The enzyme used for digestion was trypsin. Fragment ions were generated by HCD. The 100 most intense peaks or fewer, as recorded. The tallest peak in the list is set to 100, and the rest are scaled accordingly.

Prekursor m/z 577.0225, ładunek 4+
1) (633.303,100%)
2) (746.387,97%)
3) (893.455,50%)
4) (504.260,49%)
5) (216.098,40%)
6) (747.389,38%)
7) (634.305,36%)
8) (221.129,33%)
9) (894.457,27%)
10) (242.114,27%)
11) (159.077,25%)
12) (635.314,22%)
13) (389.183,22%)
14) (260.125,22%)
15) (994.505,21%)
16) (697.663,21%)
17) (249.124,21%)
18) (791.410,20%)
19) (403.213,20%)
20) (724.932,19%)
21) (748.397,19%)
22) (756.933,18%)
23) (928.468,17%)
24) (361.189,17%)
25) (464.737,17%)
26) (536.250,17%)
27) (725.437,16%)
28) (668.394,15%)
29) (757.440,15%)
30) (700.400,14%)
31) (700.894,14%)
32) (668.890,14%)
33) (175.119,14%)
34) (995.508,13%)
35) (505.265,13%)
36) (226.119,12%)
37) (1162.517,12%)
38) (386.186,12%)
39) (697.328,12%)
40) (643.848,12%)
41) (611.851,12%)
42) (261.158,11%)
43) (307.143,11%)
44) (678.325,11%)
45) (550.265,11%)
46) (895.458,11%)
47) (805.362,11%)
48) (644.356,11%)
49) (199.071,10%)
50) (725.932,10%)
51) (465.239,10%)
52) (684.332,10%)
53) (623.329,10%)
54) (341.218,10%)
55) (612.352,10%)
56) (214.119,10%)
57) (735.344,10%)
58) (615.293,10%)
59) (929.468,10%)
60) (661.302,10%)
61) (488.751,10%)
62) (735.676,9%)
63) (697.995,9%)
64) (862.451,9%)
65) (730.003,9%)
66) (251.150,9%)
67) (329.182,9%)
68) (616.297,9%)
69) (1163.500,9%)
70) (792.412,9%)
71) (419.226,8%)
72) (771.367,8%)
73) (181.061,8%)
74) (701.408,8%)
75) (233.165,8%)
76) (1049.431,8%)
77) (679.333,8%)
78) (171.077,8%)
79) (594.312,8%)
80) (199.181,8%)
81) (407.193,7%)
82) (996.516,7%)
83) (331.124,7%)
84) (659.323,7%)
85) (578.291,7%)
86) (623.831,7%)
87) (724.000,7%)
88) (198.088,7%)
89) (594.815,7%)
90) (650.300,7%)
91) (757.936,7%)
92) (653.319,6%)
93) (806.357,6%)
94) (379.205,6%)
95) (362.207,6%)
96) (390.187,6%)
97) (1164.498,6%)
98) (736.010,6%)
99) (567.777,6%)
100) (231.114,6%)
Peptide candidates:
* TNDQDRDSQGFIHLQMGTNK (prob. 99%)
Modifications: none; Elemental formula: C94H149N31O35S; Precursor mass error: +2.4 ppm; Explained intensity: 20%; Backbone bonds with an ion: 11 of 19; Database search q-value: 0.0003; Measured neutral mass: 2304.061 Da; Order not fixed by the main ion series: Q4-Q9, G10-I12, N19-K20
Annotation:
198.088	b(2)-H2O+
199.071	b(2)-NH3+
216.098	b(2)+
261.158	y(2)+
331.124	b(3)+
362.207	y(3)+
419.226	y(4)+
464.737	y(8)++
465.239	y(8)++ isotope
550.265	y(5)+
623.329	y(11)++
623.831	y(11)++ isotope
661.302	y(6)-NH3+
678.325	y(6)+
679.333	y(6)+ isotope
697.328	y(18)+++
697.663	y(18)+++ isotope
697.995	y(18)+++ 2nd isotope
735.344	y(19)+++
735.676	y(19)+++ isotope
736.010	y(19)+++ 2nd isotope
791.410	y(7)+
792.412	y(7)+ isotope
928.468	y(8)+
929.468	y(8)+ isotope